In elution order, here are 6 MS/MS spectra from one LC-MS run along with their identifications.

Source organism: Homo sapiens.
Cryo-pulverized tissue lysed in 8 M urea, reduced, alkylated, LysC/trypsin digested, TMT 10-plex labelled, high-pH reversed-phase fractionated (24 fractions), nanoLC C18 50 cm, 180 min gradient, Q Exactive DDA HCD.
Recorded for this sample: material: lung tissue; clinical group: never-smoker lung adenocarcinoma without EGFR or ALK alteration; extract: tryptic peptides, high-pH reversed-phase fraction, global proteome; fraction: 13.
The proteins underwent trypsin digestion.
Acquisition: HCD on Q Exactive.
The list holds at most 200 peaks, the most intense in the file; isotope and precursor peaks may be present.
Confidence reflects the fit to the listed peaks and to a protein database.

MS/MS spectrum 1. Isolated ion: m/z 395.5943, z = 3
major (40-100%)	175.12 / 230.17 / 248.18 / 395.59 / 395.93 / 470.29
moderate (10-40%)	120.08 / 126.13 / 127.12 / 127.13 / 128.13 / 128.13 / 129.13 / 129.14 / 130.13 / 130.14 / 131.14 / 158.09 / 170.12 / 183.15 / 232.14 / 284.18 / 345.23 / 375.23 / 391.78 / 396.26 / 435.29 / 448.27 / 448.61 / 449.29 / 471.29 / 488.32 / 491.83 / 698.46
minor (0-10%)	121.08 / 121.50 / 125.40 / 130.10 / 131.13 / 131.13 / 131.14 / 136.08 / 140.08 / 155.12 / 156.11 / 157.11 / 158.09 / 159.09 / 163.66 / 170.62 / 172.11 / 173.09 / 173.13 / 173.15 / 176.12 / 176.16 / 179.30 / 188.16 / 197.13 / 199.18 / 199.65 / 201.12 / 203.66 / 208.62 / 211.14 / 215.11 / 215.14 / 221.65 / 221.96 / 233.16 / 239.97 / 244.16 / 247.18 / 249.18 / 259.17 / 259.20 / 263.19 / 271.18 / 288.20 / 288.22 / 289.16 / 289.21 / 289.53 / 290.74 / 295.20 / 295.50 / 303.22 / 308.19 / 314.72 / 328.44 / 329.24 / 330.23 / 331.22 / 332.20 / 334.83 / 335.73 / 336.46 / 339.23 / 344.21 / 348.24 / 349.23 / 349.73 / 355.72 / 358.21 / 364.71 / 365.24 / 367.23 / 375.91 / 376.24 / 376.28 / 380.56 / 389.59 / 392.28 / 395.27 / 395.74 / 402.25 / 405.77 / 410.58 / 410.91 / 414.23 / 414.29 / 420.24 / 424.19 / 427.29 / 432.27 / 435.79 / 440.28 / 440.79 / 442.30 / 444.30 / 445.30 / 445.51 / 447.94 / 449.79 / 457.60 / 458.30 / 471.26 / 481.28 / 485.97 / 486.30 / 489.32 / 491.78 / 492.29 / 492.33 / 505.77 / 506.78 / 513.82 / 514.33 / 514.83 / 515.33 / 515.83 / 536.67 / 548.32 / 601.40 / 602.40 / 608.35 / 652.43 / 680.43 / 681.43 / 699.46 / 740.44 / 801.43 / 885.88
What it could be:
1) (tmt)-TRPLLSIR (99%)
Explained intensity: 57%; From protein: Polycomb group RING finger protein 2 (PCGF2, P35227); Measured neutral mass: 1183.761 Da; Residues the ladder does not order: none
Peaks accounted for:
| m/z | ion |
|---|---|
| 126.13 | tag reporter |
| 127.12 | tag reporter |
| 127.13 | tag reporter |
| 128.13 | tag reporter |
| 128.13 | tag reporter |
| 129.13 | tag reporter |
| 129.14 | tag reporter |
| 130.13 | tag reporter |
| 130.14 | tag reporter |
| 131.13 | tag reporter |
| 131.14 | tag reporter |
| 131.14 | tag reporter |
| 157.11 | y1-H2O |
| 158.09 | y1-NH3 |
| 175.12 | y1 |
| 176.12 | y1 13C |
| 230.17 | whole tag |
| 244.16 | b2++ |
| 271.18 | y2-NH3 |
| 284.18 | b3-NH3++ |
| 288.20 | y2 |
| 303.22 | a1 |
| 331.22 | b1 |
| 349.23 | b4++ |
| 349.73 | b4++ 13C |
| 358.21 | y3-NH3 |
| 375.23 | y3 |
| 376.24 | y3 13C |
| 389.59 | p-H2O+++ |
| 395.59 | p+++ |
| 395.93 | p+++ 13C |
| 396.26 | p+++ 13C2 |
| 405.77 | b5++ |
| 427.29 | int. LLSI |
| 440.28 | b6-H2O++ |
| 440.79 | b6-H2O++ 13C |
| 449.29 | b6++ |
| 449.79 | b6++ 13C |
| 470.29 | b2-NH3 |
| 471.29 | b2-NH3 13C |
| 488.32 | y4 |
| 489.32 | y4 13C |
| 601.40 | y5 |
| 602.40 | y5 13C |
| 680.43 | b4-NH3 |
| 681.43 | y6-NH3 |
| 698.46 | y6 |
| 699.46 | y6 13C |

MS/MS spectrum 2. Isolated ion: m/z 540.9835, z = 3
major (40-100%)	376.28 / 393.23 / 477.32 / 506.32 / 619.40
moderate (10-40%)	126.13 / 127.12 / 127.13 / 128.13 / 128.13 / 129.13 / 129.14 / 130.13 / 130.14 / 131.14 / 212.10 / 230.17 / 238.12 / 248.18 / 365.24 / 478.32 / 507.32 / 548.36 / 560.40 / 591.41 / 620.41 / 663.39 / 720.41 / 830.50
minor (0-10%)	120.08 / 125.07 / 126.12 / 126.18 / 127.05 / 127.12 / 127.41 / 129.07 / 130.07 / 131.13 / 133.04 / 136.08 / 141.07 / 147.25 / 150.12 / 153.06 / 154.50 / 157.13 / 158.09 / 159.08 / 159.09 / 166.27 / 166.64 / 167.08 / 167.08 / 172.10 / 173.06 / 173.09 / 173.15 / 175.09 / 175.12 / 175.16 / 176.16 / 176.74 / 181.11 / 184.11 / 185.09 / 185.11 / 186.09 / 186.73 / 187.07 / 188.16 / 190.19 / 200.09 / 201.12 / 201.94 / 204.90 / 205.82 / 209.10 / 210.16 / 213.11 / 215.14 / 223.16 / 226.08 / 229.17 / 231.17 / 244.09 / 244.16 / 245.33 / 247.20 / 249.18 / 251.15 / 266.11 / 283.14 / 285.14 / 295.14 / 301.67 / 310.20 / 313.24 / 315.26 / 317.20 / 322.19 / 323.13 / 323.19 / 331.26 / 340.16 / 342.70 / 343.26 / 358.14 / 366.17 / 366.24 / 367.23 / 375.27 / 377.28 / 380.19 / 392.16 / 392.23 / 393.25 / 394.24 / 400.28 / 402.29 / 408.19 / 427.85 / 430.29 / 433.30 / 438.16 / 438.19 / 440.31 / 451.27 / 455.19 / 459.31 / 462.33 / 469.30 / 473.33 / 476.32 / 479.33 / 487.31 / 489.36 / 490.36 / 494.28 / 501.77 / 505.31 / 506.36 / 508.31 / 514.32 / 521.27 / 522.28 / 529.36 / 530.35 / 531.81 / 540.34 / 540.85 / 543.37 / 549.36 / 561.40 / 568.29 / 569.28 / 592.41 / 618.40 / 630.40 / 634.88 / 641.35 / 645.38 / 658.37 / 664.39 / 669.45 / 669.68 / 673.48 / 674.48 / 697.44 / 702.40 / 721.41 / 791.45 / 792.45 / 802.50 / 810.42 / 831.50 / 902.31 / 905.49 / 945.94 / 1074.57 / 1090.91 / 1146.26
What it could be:
1) (tmt)-YLIPNAGDATK(tmt) (99%)
Explained intensity: 79%; From protein: TBC1 domain family member 23 (TBC1D23, Q9NUY8); Measured neutral mass: 1619.929 Da; Residues the ladder does not order: none
Peaks accounted for:
| m/z | ion |
|---|---|
| 126.12 | tag reporter |
| 126.13 | tag reporter |
| 127.12 | tag reporter |
| 127.12 | tag reporter |
| 127.13 | tag reporter |
| 128.13 | tag reporter |
| 128.13 | tag reporter |
| 129.07 | int. AG |
| 129.13 | tag reporter |
| 129.14 | tag reporter |
| 130.13 | tag reporter |
| 130.14 | tag reporter |
| 131.13 | tag reporter |
| 131.14 | tag reporter |
| 136.08 | imm. Y |
| 158.09 | int. NA-CO |
| 159.08 | int. DA-CO |
| 173.06 | int. GD |
| 173.09 | int. AT |
| 184.11 | int. PN-CO |
| 185.11 | int. PN-CO 13C |
| 186.09 | int. NA |
| 187.07 | int. DA |
| 212.10 | int. PN |
| 213.11 | int. PN 13C |
| 230.17 | whole tag |
| 231.17 | whole tag 13C |
| 244.09 | int. AGD |
| 283.14 | int. PNA |
| 323.19 | y4-H2O++ |
| 340.16 | int. PNAG |
| 358.14 | int. NAGD |
| 365.24 | a1 |
| 366.24 | a1 13C |
| 376.28 | y1 |
| 377.28 | y1 13C |
| 393.23 | b1 |
| 394.24 | b1 13C |
| 455.19 | int. PNAGD |
| 459.31 | y2-H2O |
| 477.32 | y2 |
| 478.32 | y2 13C |
| 479.33 | y2 13C2 |
| 501.77 | y8++ |
| 506.32 | b2 |
| 507.32 | b2 13C |
| 530.35 | y3-H2O |
| 548.36 | y3 |
| 549.36 | y3 13C |
| 591.41 | a3 |
| 592.41 | a3 13C |
| 619.40 | b3 |
| 620.41 | b3 13C |
| 645.38 | y4-H2O |
| 663.39 | y4 |
| 664.39 | y4 13C |
| 702.40 | y5-H2O |
| 720.41 | y5 |
| 721.41 | y5 13C |
| 791.45 | y6 |
| 792.45 | y6 13C |
| 802.50 | a5 |
| 830.50 | b5 |
| 831.50 | b5 13C |
| 905.49 | y7 |

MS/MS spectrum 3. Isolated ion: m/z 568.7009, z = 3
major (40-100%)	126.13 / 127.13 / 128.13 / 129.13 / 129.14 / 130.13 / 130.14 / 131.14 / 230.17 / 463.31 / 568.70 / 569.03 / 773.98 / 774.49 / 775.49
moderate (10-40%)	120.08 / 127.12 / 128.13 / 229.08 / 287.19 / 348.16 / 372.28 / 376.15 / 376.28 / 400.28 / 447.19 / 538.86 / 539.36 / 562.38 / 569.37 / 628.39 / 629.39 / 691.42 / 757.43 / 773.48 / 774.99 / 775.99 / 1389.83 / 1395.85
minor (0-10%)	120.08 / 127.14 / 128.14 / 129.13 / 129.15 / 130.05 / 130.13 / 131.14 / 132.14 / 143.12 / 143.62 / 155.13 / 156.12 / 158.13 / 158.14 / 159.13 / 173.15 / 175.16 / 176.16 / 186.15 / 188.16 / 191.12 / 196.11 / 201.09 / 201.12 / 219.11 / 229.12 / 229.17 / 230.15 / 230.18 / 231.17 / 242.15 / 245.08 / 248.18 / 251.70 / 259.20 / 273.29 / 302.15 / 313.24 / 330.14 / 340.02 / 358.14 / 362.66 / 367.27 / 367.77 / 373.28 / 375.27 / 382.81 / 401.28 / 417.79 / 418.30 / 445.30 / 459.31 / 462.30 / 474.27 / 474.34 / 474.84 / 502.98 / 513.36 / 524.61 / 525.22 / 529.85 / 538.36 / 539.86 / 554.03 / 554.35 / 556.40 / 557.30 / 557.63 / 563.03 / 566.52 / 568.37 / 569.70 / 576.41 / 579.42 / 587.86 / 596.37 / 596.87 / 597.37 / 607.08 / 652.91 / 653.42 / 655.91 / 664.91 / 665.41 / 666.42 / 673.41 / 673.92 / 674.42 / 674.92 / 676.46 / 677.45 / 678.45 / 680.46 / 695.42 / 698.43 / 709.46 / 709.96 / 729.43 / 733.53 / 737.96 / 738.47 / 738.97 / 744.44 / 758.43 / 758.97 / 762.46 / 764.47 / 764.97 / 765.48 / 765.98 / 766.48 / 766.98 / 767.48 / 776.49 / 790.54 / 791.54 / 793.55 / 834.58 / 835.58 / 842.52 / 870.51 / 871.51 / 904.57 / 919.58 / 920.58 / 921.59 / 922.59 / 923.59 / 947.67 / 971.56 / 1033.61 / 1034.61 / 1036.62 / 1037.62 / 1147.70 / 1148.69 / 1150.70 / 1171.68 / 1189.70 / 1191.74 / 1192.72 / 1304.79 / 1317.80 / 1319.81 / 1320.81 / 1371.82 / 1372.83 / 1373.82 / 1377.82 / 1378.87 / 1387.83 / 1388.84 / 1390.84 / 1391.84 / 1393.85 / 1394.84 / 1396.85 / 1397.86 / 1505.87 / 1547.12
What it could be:
1) (tmt)-GLIDEITK(tmt)K(tmt) (99%)
Explained intensity: 60%; From protein: N-myc-interactor (NMI, Q13287); Measured neutral mass: 1703.081 Da; Residues the ladder does not order: none
Peaks accounted for:
| m/z | ion |
|---|---|
| 126.13 | tag reporter |
| 127.12 | tag reporter |
| 127.13 | tag reporter |
| 127.14 | tag reporter |
| 128.13 | tag reporter |
| 128.13 | tag reporter |
| 128.14 | tag reporter |
| 129.13 | tag reporter |
| 129.13 | tag reporter |
| 129.14 | tag reporter |
| 129.15 | tag reporter |
| 130.13 | tag reporter |
| 130.13 | tag reporter |
| 130.14 | tag reporter |
| 131.14 | tag reporter |
| 131.14 | tag reporter |
| 132.14 | tag reporter 13C |
| 230.17 | whole tag |
| 231.17 | whole tag 13C |
| 259.20 | a1 |
| 287.19 | b1 |
| 367.27 | y2++ |
| 367.77 | y2++ 13C |
| 372.28 | a2 |
| 373.28 | a2 13C |
| 376.28 | y1 |
| 400.28 | b2 |
| 401.28 | b2 13C |
| 417.79 | y3++ |
| 418.30 | y3++ 13C |
| 474.34 | y4++ |
| 474.84 | y4++ 13C |
| 513.36 | b3 |
| 529.85 | y5-H2O++ |
| 538.86 | y5++ |
| 539.36 | y5++ 13C |
| 539.86 | y5++ 13C2 |
| 568.70 | p+++ |
| 569.03 | p+++ 13C |
| 569.37 | p+++ 13C2 |
| 569.70 | p+++ 13C3 |
| 596.37 | y6++ |
| 596.87 | y6++ 13C |
| 597.37 | y6++ 13C2 |
| 628.39 | b4 |
| 629.39 | b4 13C |
| 652.91 | y7++ |
| 653.42 | y7++ 13C |
| 655.91 | b8-H2O++ |
| 664.91 | b8++ |
| 665.41 | b8++ 13C |
| 709.46 | y8++ |
| 709.96 | y8++ 13C |
| 729.43 | a5 |
| 733.53 | y2 |
| 757.43 | b5 |
| 758.43 | b5 13C |
| 834.58 | y3 |
| 835.58 | y3 13C |
| 842.52 | a6 |
| 870.51 | b6 |
| 871.51 | b6 13C |
| 947.67 | y4 |
| 971.56 | b7 |
| 1191.74 | y6 |

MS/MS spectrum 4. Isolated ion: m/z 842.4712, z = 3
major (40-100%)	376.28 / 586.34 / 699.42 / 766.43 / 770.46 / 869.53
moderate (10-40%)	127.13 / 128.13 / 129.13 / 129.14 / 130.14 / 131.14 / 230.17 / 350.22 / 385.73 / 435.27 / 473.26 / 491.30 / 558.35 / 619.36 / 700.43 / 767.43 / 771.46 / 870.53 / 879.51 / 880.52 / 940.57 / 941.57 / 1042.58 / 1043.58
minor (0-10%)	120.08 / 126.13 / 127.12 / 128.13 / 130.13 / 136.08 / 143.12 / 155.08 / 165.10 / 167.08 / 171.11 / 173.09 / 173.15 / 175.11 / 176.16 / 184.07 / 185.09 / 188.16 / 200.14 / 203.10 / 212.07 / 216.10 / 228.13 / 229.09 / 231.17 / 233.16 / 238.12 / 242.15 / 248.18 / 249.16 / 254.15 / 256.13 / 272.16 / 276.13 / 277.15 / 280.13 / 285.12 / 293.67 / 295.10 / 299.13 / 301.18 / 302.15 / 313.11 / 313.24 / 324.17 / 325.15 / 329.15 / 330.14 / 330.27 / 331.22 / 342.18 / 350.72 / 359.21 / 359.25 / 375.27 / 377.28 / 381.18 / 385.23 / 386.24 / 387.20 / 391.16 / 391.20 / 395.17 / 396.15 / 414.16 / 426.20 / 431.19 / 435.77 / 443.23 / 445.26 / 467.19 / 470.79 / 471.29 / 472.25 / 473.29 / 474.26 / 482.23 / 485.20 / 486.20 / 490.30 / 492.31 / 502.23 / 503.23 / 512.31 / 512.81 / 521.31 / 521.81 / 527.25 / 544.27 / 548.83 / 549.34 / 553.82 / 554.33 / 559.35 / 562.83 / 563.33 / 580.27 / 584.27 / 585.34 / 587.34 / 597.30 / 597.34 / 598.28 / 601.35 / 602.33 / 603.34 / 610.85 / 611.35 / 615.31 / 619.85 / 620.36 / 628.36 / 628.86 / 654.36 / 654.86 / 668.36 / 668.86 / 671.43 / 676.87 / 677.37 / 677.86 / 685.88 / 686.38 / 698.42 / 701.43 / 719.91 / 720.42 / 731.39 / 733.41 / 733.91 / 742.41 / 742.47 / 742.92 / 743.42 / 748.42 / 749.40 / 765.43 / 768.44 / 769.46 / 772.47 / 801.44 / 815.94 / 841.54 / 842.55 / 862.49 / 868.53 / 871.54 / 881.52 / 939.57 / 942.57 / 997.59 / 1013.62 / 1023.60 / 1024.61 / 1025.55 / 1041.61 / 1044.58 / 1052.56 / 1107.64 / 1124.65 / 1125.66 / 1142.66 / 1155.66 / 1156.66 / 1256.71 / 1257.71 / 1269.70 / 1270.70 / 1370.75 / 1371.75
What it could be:
1) (tmt)-ENIIAVATTNNLYIFQDK(tmt) (99%)
Explained intensity: 78%; From protein: Serine/threonine-protein phosphatase 2A 55 kDa regulatory subunit B alpha isoform (PPP2R2A, P63151); Measured neutral mass: 2524.392 Da; Residues the ladder does not order: none
Peaks accounted for:
| m/z | ion |
|---|---|
| 120.08 | imm. F |
| 126.13 | tag reporter |
| 127.12 | tag reporter |
| 127.13 | tag reporter |
| 128.13 | tag reporter |
| 128.13 | tag reporter |
| 129.13 | tag reporter |
| 129.14 | tag reporter |
| 130.13 | tag reporter |
| 130.14 | tag reporter |
| 131.14 | tag reporter |
| 136.08 | imm. Y |
| 143.12 | int. AV-CO |
| 155.08 | int. AT-H2O |
| 171.11 | int. AV |
| 173.09 | int. AT |
| 175.11 | int. TT-CO |
| 185.09 | int. TT-H2O |
| 200.14 | int. NI-CO |
| 203.10 | int. TT |
| 216.10 | int. TN |
| 228.13 | int. NI |
| 229.09 | int. NN |
| 230.17 | whole tag |
| 231.17 | whole tag 13C |
| 242.15 | int. AVA |
| 249.16 | int. LY-CO |
| 254.15 | int. VAT-H2O |
| 272.16 | int. VAT |
| 276.13 | int. FQ |
| 277.15 | int. LY |
| 301.18 | y3-H2O++ |
| 330.14 | int. TNN |
| 331.22 | a1 |
| 342.18 | int. NNL |
| 359.21 | b1 |
| 359.25 | y1-NH3 |
| 376.28 | y1 |
| 377.28 | y1 13C |
| 391.16 | int. FQD |
| 391.20 | int. NLY |
| 431.19 | int. TTNN |
| 443.23 | int. TNNL |
| 445.26 | a2 |
| 473.26 | b2 |
| 473.29 | y2-H2O |
| 474.26 | b2 13C |
| 491.30 | y2 |
| 492.31 | y2 13C |
| 558.35 | a3 |
| 559.35 | a3 13C |
| 586.34 | b3 |
| 587.34 | b3 13C |
| 601.35 | y3-H2O |
| 602.33 | y3-NH3 |
| 603.34 | y3-NH3 13C |
| 619.36 | y3 |
| 620.36 | y3 13C |
| 671.43 | a4 |
| 699.42 | b4 |
| 700.43 | b4 13C |
| 701.43 | b4 13C2 |
| 742.47 | a5 |
| 748.42 | y4-H2O |
| 749.40 | y4-NH3 |
| 766.43 | y4 |
| 767.43 | y4 13C |
| 768.44 | y4 13C2 |
| 770.46 | b5 |
| 771.46 | b5 13C |
| 772.47 | b5 13C2 |
| 841.54 | a6 |
| 842.55 | a6 13C |
| 862.49 | y5-NH3 |
| 869.53 | b6 |
| 870.53 | b6 13C |
| 871.54 | b6 13C2 |
| 879.51 | y5 |
| 880.52 | y5 13C |
| 881.52 | y5 13C2 |
| 940.57 | b7 |
| 941.57 | b7 13C |
| 942.57 | b7 13C2 |
| 1013.62 | a8 |
| 1023.60 | b8-H2O |
| 1024.61 | b8-H2O 13C |
| 1025.55 | y6-NH3 |
| 1041.61 | b8 |
| 1042.58 | y6 |
| 1043.58 | y6 13C |
| 1044.58 | y6 13C2 |
| 1124.65 | b9-H2O |
| 1125.66 | b9-H2O 13C |
| 1142.66 | b9 |
| 1155.66 | y7 |
| 1156.66 | y7 13C |
| 1256.71 | b10 |
| 1257.71 | b10 13C |
| 1269.70 | y8 |
| 1270.70 | y8 13C |
| 1370.75 | b11 |
| 1371.75 | b11 13C |

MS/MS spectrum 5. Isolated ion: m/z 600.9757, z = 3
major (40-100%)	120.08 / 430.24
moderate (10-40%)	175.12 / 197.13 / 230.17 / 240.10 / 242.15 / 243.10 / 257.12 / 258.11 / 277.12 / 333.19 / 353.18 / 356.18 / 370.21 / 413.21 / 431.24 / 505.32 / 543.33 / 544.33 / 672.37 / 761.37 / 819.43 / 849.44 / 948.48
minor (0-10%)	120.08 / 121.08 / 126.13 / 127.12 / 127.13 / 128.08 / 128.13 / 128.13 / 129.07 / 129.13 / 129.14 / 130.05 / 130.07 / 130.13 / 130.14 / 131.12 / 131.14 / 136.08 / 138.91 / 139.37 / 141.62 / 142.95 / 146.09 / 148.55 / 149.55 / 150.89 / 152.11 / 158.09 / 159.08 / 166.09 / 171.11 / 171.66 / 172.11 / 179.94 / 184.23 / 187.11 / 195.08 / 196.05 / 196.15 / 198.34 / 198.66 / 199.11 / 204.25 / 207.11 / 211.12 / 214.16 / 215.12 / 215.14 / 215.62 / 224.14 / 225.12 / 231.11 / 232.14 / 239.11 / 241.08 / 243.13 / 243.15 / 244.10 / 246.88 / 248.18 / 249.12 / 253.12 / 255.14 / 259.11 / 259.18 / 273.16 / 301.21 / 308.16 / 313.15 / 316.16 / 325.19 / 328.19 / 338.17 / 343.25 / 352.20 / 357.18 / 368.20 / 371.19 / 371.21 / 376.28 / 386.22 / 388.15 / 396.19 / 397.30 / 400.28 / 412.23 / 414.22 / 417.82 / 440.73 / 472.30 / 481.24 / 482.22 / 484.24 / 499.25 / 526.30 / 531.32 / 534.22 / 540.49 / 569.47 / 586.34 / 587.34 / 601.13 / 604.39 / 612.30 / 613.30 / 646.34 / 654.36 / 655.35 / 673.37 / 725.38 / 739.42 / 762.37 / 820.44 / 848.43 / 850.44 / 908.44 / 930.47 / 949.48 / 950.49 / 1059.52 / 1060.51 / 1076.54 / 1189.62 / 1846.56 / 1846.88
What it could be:
1) (ac)-AELQQLQEFEIPTGR (99%)
Explained intensity: 72%; From protein: ABI gene family member 3 (ABI3, Q9P2A4); Measured neutral mass: 1799.905 Da; Residues the ladder does not order: A1-E2
Peaks accounted for:
| m/z | ion |
|---|---|
| 120.08 | imm. F |
| 121.08 | imm. F 13C |
| 126.13 | tag reporter |
| 127.12 | tag reporter |
| 127.13 | tag reporter |
| 128.13 | tag reporter |
| 128.13 | tag reporter |
| 129.13 | tag reporter |
| 129.14 | tag reporter |
| 130.13 | tag reporter |
| 130.14 | tag reporter |
| 131.14 | tag reporter |
| 158.09 | y1-NH3 |
| 159.08 | int. TG |
| 171.11 | int. PT-CO |
| 175.12 | y1 |
| 199.11 | int. PT |
| 207.11 | y4-NH3++ |
| 214.16 | int. LQ-CO |
| 215.12 | y2-NH3 |
| 215.14 | int. EL-CO |
| 215.62 | y4++ |
| 225.12 | int. EL-H2O |
| 232.14 | y2 |
| 240.10 | int. QE-H2O |
| 242.15 | int. LQ |
| 243.10 | b2 |
| 243.13 | int. EL |
| 243.15 | int. LQ 13C |
| 244.10 | b2 13C |
| 249.12 | int. EF-CO |
| 257.12 | int. QQ |
| 258.11 | int. QE |
| 259.11 | int. EF-H2O |
| 277.12 | int. EF |
| 316.16 | y3-NH3 |
| 328.19 | a3 |
| 333.19 | y3 |
| 338.17 | b3-H2O |
| 353.18 | int. ELQ-H2O |
| 356.18 | b3 |
| 357.18 | b3 13C |
| 370.21 | int. LQQ |
| 371.19 | int. ELQ |
| 371.21 | int. LQQ 13C |
| 412.23 | y4-H2O |
| 413.21 | y4-NH3 |
| 414.22 | y4-NH3 13C |
| 430.24 | y4 |
| 431.24 | y4 13C |
| 484.24 | b4 |
| 499.25 | int. ELQQ |
| 526.30 | y5-NH3 |
| 534.22 | int. QEFE |
| 543.33 | y5 |
| 544.33 | y5 13C |
| 612.30 | b5 |
| 613.30 | b5 13C |
| 654.36 | y6-H2O |
| 655.35 | y6-NH3 |
| 672.37 | y6 |
| 673.37 | y6 13C |
| 725.38 | b6 |
| 819.43 | y7 |
| 820.44 | y7 13C |
| 930.47 | y8-H2O |
| 948.48 | y8 |
| 949.48 | y8 13C |
| 950.49 | y8 13C2 |
| 1076.54 | y9 |
| 1189.62 | y10 |

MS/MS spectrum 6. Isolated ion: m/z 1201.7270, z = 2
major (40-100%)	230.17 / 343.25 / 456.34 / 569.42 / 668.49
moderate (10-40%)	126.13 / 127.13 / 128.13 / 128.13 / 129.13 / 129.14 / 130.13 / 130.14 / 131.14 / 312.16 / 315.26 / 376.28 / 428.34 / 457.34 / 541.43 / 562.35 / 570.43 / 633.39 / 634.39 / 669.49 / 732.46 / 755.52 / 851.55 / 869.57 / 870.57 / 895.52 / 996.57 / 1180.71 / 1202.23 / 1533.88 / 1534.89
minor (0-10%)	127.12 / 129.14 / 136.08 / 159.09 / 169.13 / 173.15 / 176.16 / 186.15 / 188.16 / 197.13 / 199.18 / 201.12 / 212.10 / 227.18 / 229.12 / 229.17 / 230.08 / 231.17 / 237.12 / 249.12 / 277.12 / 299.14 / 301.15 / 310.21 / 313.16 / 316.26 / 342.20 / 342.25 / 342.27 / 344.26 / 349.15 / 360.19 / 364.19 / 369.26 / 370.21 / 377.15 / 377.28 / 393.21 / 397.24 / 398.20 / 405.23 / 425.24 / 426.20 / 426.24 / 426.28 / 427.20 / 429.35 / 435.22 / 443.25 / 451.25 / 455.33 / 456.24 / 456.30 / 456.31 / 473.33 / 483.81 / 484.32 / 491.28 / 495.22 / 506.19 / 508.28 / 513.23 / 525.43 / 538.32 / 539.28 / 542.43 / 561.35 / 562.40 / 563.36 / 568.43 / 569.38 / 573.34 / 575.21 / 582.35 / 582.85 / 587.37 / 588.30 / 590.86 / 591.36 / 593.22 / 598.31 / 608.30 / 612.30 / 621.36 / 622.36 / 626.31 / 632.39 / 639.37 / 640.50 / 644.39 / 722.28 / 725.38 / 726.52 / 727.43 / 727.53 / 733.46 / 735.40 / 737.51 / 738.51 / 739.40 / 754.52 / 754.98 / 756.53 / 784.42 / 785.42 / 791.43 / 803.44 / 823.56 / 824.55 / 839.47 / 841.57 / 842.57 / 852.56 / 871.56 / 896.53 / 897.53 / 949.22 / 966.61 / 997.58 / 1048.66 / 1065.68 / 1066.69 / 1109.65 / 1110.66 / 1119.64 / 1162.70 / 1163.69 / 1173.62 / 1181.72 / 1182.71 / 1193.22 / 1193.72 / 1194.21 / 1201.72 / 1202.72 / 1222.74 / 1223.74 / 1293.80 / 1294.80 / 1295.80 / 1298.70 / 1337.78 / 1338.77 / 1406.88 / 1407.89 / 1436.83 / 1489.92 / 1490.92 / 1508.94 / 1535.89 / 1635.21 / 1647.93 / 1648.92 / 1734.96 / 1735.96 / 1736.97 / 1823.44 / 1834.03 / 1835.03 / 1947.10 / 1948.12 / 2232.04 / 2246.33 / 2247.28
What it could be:
1) (tmt)-LLIVSNPVDILTYVAWK(tmt) (85%)
2) (tmt)-LIIVSNPVDILTYVAWK(tmt) (15%)
These differ only by I and L, which have the same mass.
Explained intensity: 88%; Measured neutral mass: 2401.439 Da; Residues the ladder does not order: none
Peaks accounted for (top candidate):
| m/z | ion |
|---|---|
| 126.13 | tag reporter |
| 127.12 | tag reporter |
| 127.13 | tag reporter |
| 128.13 | tag reporter |
| 128.13 | tag reporter |
| 129.13 | tag reporter |
| 129.14 | tag reporter |
| 129.14 | tag reporter |
| 130.13 | tag reporter |
| 130.14 | tag reporter |
| 131.14 | tag reporter |
| 136.08 | imm. Y |
| 159.09 | imm. W |
| 169.13 | int. PV-CO |
| 197.13 | int. PV |
| 199.18 | int. LI-CO |
| 201.12 | int. DI-CO |
| 212.10 | int. NP |
| 227.18 | int. LI |
| 229.12 | int. DI |
| 230.17 | whole tag |
| 231.17 | whole tag 13C |
| 299.14 | int. SNP |
| 301.15 | int. VSN |
| 312.16 | int. PVD |
| 313.16 | int. PVD 13C |
| 315.26 | a1 |
| 316.26 | a1 13C |
| 342.20 | int. DIL |
| 343.25 | b1 |
| 344.26 | b1 13C |
| 364.19 | int. TYV |
| 376.28 | y1 |
| 377.28 | y1 13C |
| 398.20 | int. VSNP |
| 425.24 | int. PVDI |
| 426.20 | int. NPVD |
| 426.24 | int. PVDI 13C |
| 427.20 | int. NPVD 13C |
| 428.34 | a2 |
| 429.35 | a2 13C |
| 435.22 | int. TYVA |
| 443.25 | int. DILT |
| 456.34 | b2 |
| 457.34 | b2 13C |
| 491.28 | int. ILTY |
| 538.32 | int. PVDIL |
| 541.43 | a3 |
| 542.43 | a3 13C |
| 562.35 | y2 |
| 563.36 | y2 13C |
| 569.42 | b3 |
| 570.43 | b3 13C |
| 633.39 | y3 |
| 634.39 | y3 13C |
| 639.37 | int. PVDILT |
| 640.50 | a4 |
| 668.49 | b4 |
| 669.49 | b4 13C |
| 727.53 | a5 |
| 732.46 | y4 |
| 733.46 | y4 13C |
| 737.51 | b5-H2O |
| 738.51 | b5-H2O 13C |
| 755.52 | b5 |
| 756.53 | b5 13C |
| 841.57 | a6 |
| 842.57 | a6 13C |
| 851.55 | b6-H2O |
| 852.56 | b6-H2O 13C |
| 869.57 | b6 |
| 870.57 | b6 13C |
| 871.56 | b6 13C2 |
| 895.52 | y5 |
| 896.53 | y5 13C |
| 897.53 | y5 13C2 |
| 966.61 | b7 |
| 996.57 | y6 |
| 997.58 | y6 13C |
| 1048.66 | b8-NH3 |
| 1065.68 | b8 |
| 1066.69 | b8 13C |
| 1109.65 | y7 |
| 1110.66 | y7 13C |
| 1162.70 | b9-H2O |
| 1163.69 | b9-NH3 |
| 1180.71 | b9 |
| 1181.72 | b9 13C |
| 1182.71 | b9 13C2 |
| 1193.22 | p-NH3++ |
| 1193.72 | p-NH3++ 13C |
| 1201.72 | p++ |
| 1222.74 | y8 |
| 1223.74 | y8 13C |
| 1293.80 | b10 |
| 1294.80 | b10 13C |
| 1295.80 | b10 13C2 |
| 1337.78 | y9 |
| 1406.88 | b11 |
| 1407.89 | b11 13C |
| 1436.83 | y10 |
| 1489.92 | b12-H2O |
| 1490.92 | b12-H2O 13C |
| 1533.88 | y11 |
| 1534.89 | y11 13C |
| 1535.89 | y11 13C2 |
| 1647.93 | y12 |
| 1648.92 | y12 13C |
| 1734.96 | y13 |
| 1735.96 | y13 13C |
| 1736.97 | y13 13C2 |
| 1834.03 | y14 |
| 1835.03 | y14 13C |
| 1947.10 | y15 |
| 1948.12 | y15 13C |